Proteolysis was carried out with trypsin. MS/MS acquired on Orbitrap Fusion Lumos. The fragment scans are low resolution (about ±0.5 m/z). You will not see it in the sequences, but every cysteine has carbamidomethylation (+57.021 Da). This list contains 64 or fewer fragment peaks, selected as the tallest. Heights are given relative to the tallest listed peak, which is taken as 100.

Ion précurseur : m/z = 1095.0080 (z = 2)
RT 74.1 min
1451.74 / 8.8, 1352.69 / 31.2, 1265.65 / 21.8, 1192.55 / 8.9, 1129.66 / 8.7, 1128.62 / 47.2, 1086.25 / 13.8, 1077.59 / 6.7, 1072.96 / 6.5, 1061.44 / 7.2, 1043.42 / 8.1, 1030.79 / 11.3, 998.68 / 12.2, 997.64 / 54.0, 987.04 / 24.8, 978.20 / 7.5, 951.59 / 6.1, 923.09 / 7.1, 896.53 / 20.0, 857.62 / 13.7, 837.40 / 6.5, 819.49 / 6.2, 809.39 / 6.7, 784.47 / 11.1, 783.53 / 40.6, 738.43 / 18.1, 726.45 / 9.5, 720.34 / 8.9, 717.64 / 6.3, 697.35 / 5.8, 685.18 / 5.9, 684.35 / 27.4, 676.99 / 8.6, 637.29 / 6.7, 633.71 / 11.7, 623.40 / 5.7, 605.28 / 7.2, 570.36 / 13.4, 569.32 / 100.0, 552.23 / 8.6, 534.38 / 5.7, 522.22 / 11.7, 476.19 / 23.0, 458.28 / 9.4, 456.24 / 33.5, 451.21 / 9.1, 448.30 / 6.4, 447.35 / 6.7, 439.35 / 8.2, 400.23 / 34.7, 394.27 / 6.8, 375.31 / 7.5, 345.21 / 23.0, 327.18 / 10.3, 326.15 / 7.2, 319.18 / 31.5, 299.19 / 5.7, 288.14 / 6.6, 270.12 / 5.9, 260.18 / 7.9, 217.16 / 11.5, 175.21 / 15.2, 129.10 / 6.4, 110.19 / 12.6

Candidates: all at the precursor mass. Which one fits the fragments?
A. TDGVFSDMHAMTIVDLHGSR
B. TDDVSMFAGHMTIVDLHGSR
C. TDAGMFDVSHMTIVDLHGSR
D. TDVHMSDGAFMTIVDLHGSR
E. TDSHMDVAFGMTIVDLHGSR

Choice C (TDAGMFDVSHMTIVDLHGSR). Totals of matched b and y ions: 13 for A, 16 for B, 28 for C, 13 for D and 15 for E.

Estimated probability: 99%
Peak assignments: 569.32: y5, 997.64: y9, 1128.62: y10, 783.53: y7, 456.24: y4, 319.18: y3, 1352.69: y12, 684.35: y6, 987.04: y18++, 345.21: b4, 476.19: b5, 1265.65: y11, 896.53: y8, 738.43: b7, 175.21: y1, 1086.25: precursor-H2O++, 857.62: y15++, 570.36: y5 13C, 110.19: Imm-H, 998.68: y9 13C, 217.16: b2, 784.47: y7 13C, 327.18: b4-H2O, 726.45: y13++, 458.28: b5-H2O, 720.34: b7-H2O, 1192.55: b11, 1451.74: y13, 1129.66: y10 13C, 552.23: y5-NH3, 676.99: y12++, 1043.42: b10-H2O, 260.18: a3, 605.28: b6-H2O, 1061.44: b10, 923.09: y16++, 809.39: a8, 288.14: b3, 837.40: b8, 819.49: b8-H2O, 951.59: y17++, 685.18: y6 13C, 270.12: b3-H2O, 623.40: b6